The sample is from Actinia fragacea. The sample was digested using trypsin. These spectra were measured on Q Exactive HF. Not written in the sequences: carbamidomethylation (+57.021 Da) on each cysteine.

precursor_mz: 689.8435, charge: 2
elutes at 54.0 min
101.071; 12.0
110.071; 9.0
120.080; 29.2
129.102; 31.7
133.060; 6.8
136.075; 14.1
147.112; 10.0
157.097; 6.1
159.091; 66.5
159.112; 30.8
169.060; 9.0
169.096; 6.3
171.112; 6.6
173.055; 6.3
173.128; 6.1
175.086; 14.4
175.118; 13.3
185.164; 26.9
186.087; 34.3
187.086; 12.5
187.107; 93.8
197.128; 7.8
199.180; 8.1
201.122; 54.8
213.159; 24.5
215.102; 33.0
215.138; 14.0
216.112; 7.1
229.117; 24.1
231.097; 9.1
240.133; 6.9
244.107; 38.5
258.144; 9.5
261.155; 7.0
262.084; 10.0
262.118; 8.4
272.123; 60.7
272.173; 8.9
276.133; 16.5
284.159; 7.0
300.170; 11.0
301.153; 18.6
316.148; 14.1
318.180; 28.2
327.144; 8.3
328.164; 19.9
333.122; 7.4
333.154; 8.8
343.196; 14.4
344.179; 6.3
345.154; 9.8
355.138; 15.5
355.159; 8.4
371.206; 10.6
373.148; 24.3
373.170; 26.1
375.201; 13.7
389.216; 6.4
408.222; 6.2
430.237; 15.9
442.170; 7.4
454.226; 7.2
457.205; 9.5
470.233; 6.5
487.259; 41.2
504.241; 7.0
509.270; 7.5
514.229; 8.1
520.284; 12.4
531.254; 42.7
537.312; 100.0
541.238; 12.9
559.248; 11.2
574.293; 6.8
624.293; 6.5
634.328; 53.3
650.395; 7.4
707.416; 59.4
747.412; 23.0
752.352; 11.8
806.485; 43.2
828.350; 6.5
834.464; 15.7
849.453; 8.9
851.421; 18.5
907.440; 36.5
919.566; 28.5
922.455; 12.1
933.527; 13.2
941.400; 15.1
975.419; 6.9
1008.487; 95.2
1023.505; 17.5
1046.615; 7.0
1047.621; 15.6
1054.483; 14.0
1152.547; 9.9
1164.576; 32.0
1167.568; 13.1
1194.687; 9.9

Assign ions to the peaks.
y9+ (1008.487), a2+ (187.107), b3+ (272.123), y6+ (634.328), y5+ (487.259), y8+ (907.440), b2+ (215.102), y11+ (1164.576), F immonium (120.080), int IFG (318.180), y7+ (747.412), y4+ (430.237), y1+ (175.118), int GVT (258.144), y8++ (454.226), int GVT-H2O (240.133), y5-NH3+ (470.233)

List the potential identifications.
- DVGVTCIFGPGTR, 99%

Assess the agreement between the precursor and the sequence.
Theoretical m/z 689.8428; mass error +1.0 ppm.

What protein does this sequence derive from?
methylmalonyl-CoA mutase (LOC116299207, A0A6P8I564, Actinia tenebrosa), residues 710 to 722.

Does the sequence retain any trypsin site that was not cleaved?
No missed sites.